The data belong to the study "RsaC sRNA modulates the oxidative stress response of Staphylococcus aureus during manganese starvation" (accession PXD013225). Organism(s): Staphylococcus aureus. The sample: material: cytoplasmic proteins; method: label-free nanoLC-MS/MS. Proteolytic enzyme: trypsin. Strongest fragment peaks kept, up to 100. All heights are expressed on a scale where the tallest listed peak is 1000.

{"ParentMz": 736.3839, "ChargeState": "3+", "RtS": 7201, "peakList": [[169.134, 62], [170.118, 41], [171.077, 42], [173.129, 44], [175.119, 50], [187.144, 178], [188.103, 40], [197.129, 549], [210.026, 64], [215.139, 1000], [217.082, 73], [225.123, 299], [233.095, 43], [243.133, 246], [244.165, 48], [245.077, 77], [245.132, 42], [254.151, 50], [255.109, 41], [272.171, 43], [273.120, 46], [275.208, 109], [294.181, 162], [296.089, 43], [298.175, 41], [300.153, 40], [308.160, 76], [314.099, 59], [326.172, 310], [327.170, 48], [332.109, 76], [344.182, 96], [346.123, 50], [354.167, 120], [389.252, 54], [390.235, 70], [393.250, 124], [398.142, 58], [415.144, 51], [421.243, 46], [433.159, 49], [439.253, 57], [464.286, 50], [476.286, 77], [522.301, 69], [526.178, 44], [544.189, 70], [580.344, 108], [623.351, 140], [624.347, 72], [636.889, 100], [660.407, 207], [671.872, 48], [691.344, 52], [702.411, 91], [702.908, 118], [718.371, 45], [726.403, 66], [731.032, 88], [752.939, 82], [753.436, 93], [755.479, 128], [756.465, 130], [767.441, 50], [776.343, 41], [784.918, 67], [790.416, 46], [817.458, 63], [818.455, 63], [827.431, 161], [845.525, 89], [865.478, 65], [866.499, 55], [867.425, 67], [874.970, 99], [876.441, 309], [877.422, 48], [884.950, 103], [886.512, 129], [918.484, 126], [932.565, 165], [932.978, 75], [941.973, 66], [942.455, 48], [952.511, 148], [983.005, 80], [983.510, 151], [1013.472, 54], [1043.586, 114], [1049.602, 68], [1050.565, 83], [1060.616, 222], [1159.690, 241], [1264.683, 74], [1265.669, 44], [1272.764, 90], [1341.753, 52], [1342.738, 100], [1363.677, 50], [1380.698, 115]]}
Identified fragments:
* 294.18 = y(2) +FK
* 393.25 = y(3) +V
* 197.13 = y(3)^2
* 464.29 = y(4) +A
* 660.41 = y(6) +PV
* 845.53 = y(8) +GK
* 932.57 = y(9) +S
* 1060.62 = y(10) +Q
* 1159.69 = y(11) +V
* 580.34 = y(11)^2
* 1272.76 = y(12) +L
* 636.89 = y(12)^2
* 702.41 = y(13)^2 +M
* 752.94 = y(14)^2 +T
* 817.46 = y(15)^2 +E
* 874.97 = y(16)^2 +D
* 918.48 = y(17)^2 +S
* 983.01 = y(18)^2 +E
* 243.13 = b(2) +EL
* 1043.59 = y(10)-17
* 522.30 = y(10)-17^2
* 225.12 = b(2)-18
* 354.17 = b(3)-18
* 215.14 = a(2)
* 344.18 = a(3)
* 217.08 = internal ES
* 233.10 = internal TM
* 245.08 = internal DE
* 245.13 = internal ML
* 255.11 = internal QSG-18
* 273.12 = internal QSG
* 314.10 = internal ESD-18
* 332.11 = internal ESD
* 346.12 = internal DET
* 433.16 = internal SDET
* 702.91 = y(13)^2 M+1
* 753.44 = y(14)^2 M+1
* 983.51 = y(18)^2 M+1
Top hit: ELESDETMLVQSGKPVAVFK
How sure: near certain
PTMs: none
Chemical formula: C97H159N23O33S
Calculated monoisotopic mass: 2206.1191 Da
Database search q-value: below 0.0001
Observed mass: 2206.130 Da
Order taken from the database: E1-L2, G13-K14, P15-V16, F19-K20